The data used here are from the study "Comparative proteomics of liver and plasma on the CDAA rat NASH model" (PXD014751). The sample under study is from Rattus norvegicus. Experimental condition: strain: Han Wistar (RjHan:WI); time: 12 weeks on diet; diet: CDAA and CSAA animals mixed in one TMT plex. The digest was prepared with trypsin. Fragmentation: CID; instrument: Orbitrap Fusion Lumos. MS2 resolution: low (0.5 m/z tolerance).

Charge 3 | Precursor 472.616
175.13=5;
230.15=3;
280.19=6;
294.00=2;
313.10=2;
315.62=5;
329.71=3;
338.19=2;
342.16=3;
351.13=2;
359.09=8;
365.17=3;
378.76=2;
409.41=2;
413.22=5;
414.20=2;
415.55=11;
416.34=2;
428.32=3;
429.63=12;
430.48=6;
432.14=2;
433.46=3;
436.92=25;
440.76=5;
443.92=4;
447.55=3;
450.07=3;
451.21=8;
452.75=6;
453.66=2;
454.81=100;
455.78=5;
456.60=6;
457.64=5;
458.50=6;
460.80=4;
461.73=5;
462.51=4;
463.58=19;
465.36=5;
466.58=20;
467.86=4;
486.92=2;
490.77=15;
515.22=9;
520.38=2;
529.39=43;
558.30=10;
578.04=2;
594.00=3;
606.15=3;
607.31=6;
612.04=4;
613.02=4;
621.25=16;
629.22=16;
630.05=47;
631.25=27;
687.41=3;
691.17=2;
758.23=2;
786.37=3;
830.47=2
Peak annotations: 529.39 (b6++) | 466.58 (prec-H2O+++) | 621.25 (b8++) | 429.63 (b4++) | 415.55 (y8++) | 558.30 (y5) | 359.09 (y3) | 465.36 (b5++) | 175.13 (y1) | 687.41 (y6)
Match: [TMT6plex]-K[TMT6plex]AAEAQPSR
Match confidence: very high
Mods: a TMT 6/10/11-plex tag on the N-terminus and a TMT 6/10/11-plex tag on K1; Theoretical neutral mass: 1414.8298 Da; Share of listed intensity explained: 24%; Backbone bonds with an ion: 6 of 8; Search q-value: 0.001; Protein's organism: Rattus norvegicus; Order not fixed by the main ion series: P7-S8